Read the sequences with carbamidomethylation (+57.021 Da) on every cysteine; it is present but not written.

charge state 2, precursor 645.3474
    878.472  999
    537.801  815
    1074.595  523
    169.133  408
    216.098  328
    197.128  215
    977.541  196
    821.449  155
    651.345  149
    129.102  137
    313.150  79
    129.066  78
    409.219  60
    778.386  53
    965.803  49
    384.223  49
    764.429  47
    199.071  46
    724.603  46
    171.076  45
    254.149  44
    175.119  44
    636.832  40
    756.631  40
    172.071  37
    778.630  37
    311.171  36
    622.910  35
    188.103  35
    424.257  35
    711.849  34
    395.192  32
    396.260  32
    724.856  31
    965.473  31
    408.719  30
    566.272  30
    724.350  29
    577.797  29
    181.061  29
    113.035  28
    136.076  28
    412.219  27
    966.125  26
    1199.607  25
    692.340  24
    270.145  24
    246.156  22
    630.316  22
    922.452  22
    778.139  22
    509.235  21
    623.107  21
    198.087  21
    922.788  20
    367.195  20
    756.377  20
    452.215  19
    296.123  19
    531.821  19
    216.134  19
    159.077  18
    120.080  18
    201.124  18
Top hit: TNPVGGLLEYAR (confidence 0.99)
Formula: C57H92N16O18
Monoisotopic mass: 1288.6776 Da
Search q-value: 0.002
Species: Homo sapiens
Observed mass: 1288.680 Da
Termini: one end was not made by the enzyme
Peak assignments: 878.472 [y8], 537.801 [y10^2], 1074.595 [y10], 169.133 [int PV-28], 216.098 [b2], 197.128 [int PV], 977.541 [y9], 821.449 [y7], 651.345 [y5], 313.150 [b3], 409.219 [y3], 384.223 [a4], 764.429 [y6], 199.071 [b2-17], 254.149 [int PVG], 175.119 [y1], 636.832 [p-17^2], 311.171 [int NPV], 188.103 [a2], 424.257 [int PVGGL], 395.192 [b4-17], 136.076 [imm. Y], 412.219 [b4], 246.156 [y2], 509.235 [b6-17], 198.087 [b2-18], 452.215 [b5-17], 296.123 [b3-17]

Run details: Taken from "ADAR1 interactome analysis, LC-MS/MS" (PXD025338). organism=Homo sapiens. The sample: strain: HEK-293T; material: cells. The protease here was trypsin. Peptides were fragmented with HCD and the spectra were recorded on Q Exactive.